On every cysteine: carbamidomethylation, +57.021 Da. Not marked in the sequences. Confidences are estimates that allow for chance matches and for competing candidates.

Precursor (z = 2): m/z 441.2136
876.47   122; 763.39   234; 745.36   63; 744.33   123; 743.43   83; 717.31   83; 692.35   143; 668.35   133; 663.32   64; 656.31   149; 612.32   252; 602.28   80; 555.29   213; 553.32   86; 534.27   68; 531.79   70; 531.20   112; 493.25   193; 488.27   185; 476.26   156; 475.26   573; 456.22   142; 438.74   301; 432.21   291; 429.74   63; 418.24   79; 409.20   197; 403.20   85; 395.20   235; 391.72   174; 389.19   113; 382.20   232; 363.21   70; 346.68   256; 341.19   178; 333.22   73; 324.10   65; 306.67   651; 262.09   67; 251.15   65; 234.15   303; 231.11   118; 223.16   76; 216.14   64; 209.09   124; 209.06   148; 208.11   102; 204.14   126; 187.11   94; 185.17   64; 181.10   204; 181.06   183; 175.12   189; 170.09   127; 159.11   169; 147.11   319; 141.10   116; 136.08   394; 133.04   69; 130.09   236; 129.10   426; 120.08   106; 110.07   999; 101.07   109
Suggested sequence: QPYCVSK
Confidence: near certain
Error: +1.5 ppm
Intensity explained: 27%
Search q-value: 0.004
Measured neutral mass: 880.413 Da
Order not shown by the fragments: Q1-P2
Fragment annotation: a1 = 101.07, y1-18 = 129.10, y1-17 = 130.09, imm. C(cam) = 133.04, imm. Y = 136.08, y1 = 147.11, b2-18 = 208.11, b2-17 = 209.09, y2-18 = 216.14, y2 = 234.15, y3 = 333.22, prec-18^2 = 432.21, y4 = 493.25, b4-18 = 531.20, y5 = 656.31, b6-18 = 717.31

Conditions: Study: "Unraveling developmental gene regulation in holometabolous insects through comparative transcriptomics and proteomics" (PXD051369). Species of origin: Bombyx mori. Experimental condition: material: whole animal; time: pupa, day 3 post-pupation; stage: pupa. Digest: trypsin. Measured on Orbitrap Exploris 480 (HCD).